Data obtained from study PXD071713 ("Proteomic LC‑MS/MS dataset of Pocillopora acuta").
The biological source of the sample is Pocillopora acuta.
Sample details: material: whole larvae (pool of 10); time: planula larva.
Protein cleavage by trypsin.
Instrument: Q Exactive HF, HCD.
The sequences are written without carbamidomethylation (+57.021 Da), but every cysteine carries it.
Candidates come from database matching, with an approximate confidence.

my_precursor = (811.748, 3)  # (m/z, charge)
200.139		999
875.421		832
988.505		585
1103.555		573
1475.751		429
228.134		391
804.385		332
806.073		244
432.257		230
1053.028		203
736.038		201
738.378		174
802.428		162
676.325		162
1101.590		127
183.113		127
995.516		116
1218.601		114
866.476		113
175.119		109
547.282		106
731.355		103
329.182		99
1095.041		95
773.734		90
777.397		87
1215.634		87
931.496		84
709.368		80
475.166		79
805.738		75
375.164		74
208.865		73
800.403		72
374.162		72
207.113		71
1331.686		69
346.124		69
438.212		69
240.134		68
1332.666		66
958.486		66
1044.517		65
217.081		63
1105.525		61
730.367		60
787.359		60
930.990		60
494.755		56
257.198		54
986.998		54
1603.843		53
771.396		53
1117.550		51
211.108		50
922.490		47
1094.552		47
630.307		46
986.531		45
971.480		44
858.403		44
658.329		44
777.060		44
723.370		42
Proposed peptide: NLTDEEKKPYNILAQEDKER
Estimated confidence: high, 99%
PTMs: none
Chemical formula: C104H169N29O38
Calculated mass: 2432.2183 Da
Matched intensity: 86%
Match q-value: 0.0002
Peak identities:
* 175.119 = y1
* 200.139 = a2
* 211.108 = b2-NH3
* 217.081 = int TD
* 228.134 = b2
* 257.198 = int KK
* 329.182 = b3
* 346.124 = int TDE
* 375.164 = int PYN
* 432.257 = y3
* 438.212 = y7^2
* 475.166 = int TDEE
* 494.755 = y8^2
* 547.282 = y4
* 676.325 = y5
* 723.370 = b12^2
* 736.038 = y18^3
* 738.378 = y12^2
* 771.396 = b13-NH3^2
* 773.734 = y19^3
* 787.359 = y6-NH3
* 802.428 = y13^2
* 804.385 = y6
* 805.738 = prec-H2O^3
* 806.073 = prec-NH3^3
* 858.403 = y7-NH3
* 866.476 = y14^2
* 875.421 = y7
* 922.490 = y15-NH3^2
* 930.990 = y15^2
* 931.496 = y15^2 iso1
* 958.486 = b8
* 971.480 = y8-NH3
* 986.998 = y16-NH3^2
* 988.505 = y8
* 995.516 = y16^2
* 1044.517 = y17-NH3^2
* 1053.028 = y17^2
* 1094.552 = y18-H2O^2
* 1095.041 = y18-NH3^2
* 1101.590 = y9
* 1103.555 = y18^2
* 1215.634 = y10
* 1218.601 = b10
* 1475.751 = y12
* 1603.843 = y13